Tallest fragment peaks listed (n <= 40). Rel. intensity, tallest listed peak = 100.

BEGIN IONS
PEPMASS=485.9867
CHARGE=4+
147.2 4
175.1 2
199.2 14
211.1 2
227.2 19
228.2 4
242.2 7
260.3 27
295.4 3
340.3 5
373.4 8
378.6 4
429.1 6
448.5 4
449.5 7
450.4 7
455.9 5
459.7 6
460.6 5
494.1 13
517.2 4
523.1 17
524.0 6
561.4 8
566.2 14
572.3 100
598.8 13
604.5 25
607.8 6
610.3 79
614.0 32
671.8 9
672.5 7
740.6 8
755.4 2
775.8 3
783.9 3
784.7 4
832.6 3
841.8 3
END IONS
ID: LNFSHGTHEYH(+57.02)AETIK [65%] / LNFSHGTHEYHAE(+57.02)TIK [5%]
Neutral mass: 1939.918 Da
Annotation (best match):
147.2: y1
211.1: b2-17
242.2: y2-18
260.3: y2
494.1: y12^3+
523.1: y13^3+
561.4: y5
566.2: y14-18^3+
572.3: y14^3+
610.3: y15^3+
671.8: y11^2+
740.6: y12^2+
755.4: y6
783.9: y13^2+

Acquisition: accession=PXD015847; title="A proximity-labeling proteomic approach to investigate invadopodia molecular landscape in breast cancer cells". Sample species: Homo sapiens. Experimental condition: strain: MDA-MB-231; material: cells; extract: avidin pulldown of biotinylated proteins. Digested with trypsin. What were the spectra measured on? LTQ Orbitrap Velos. Fragment masses are of low resolution, good to about 0.5 m/z.